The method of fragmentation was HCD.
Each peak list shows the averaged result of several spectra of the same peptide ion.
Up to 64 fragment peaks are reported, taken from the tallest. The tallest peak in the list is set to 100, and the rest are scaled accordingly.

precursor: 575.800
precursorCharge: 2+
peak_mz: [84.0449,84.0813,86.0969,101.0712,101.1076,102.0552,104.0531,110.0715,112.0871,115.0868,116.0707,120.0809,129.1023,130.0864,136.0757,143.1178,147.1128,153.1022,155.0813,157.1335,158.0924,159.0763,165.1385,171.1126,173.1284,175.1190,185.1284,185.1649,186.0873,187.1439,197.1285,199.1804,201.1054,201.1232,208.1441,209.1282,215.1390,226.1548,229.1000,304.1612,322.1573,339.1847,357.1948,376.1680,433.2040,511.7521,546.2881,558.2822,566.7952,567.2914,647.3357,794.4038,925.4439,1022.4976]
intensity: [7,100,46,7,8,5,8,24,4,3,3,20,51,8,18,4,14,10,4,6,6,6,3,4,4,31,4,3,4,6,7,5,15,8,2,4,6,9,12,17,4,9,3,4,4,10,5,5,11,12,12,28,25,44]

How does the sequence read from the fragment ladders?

Neutral mass 1149.585 Da (precursor m/z 575.800, 2+).

y fragments, read from the C-terminus, starting with one water and one proton (19.018):
y1 175.1190: +156.1012 = R
y2 304.1612: +129.0422 = E
y3 433.2040: +129.0428 = E
y4 546.2881: +113.0841 = L/I
y5 647.3357: +101.0476 = T
y6 794.4038: +147.0681 = F
y7 925.4439: +131.0401 = M
y8 1022.4976: +97.0537 = P
The last y ion falls 128.10 short of MH+, which corresponds to K

b ladder as read from the N-terminus, with a proton (1.007) as the base:
b2 226.1548: +225.1475 = a gap (could be K + P, in either order)
b3 357.1948: +131.0400 = M

Match: KPMFTLEER, calculated mass 1149.585 Da. The masses do not tell L from I, so that choice is not read from the ladders.

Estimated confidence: very high
Annotated peaks:
m/z 84.0449: imm(E-H2O)
m/z 84.0813: imm(K-NH3)
m/z 86.0969: imm(L/I)
m/z 101.1076: a1
m/z 102.0552: imm(E)
m/z 104.0531: imm(M)
m/z 112.0871: imm(R-NH3)
m/z 120.0809: imm(F)
m/z 158.0924: y1-NH3
m/z 175.1190: y1
m/z 187.1439: int. TL-CO
m/z 197.1285: int. TL-H2O
m/z 201.1054: int. PM-CO
m/z 208.1441: b2-H2O
m/z 209.1282: b2-NH3
m/z 215.1390: int. TL
m/z 226.1548: b2
m/z 229.1000: int. PM
m/z 304.1612: y2
m/z 339.1847: b3-H2O
m/z 357.1948: b3
m/z 376.1680: int. PMF
m/z 433.2040: y3
m/z 511.7521: y8++
m/z 546.2881: y4
m/z 566.7952: precursor-H2O++
m/z 567.2914: precursor-NH3++
m/z 647.3357: y5
m/z 794.4038: y6
m/z 925.4439: y7
m/z 1022.4976: y8